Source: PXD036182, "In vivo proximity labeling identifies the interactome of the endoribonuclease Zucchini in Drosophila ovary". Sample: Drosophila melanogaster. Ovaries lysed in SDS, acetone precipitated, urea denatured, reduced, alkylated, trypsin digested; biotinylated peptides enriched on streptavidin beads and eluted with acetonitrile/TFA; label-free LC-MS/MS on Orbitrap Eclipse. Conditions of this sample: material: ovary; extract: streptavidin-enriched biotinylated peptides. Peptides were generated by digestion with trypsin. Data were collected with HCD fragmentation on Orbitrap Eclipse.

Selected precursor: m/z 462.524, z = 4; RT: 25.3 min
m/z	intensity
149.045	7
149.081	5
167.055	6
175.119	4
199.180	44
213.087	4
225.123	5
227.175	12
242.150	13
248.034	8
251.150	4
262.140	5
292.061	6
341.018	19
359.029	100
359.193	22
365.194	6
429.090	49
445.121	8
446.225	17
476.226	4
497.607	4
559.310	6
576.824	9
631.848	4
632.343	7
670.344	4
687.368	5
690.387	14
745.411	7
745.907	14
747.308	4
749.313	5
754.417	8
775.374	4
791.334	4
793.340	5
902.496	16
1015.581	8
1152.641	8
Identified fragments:
ion	m/z
y2	262.14
y3	359.19
y4	446.23
y5	559.31
y6	687.37
y8	902.50
y9	1015.58
y10	1152.64
y10^2	576.82
y12^2	690.39
y13^2	754.42
b2	227.18
y6-17	670.34
y11-18^2	631.85
y11-17^2	632.34
y13-18^2	745.41
y13-17^2	745.91
a2	199.18
internal-PD	213.09
internal-LQ	242.15
internal-HI	251.15
internal-VQH	365.19
Candidates, best first:
* LLLQVQHISKQISPDK	very strong, 99%
Modified residues: none | Formula: C83H143N23O24 | Calculated mass: 1846.0676 Da | Intensity explained: 49% | Source protein: ADP,ATP carrier protein (sesB, Q26365) | Residues: 49-64 | Measured neutral mass: 1846.067 Da | Order not fixed by the main ion series: V5-Q6, S9-K10, D15-K16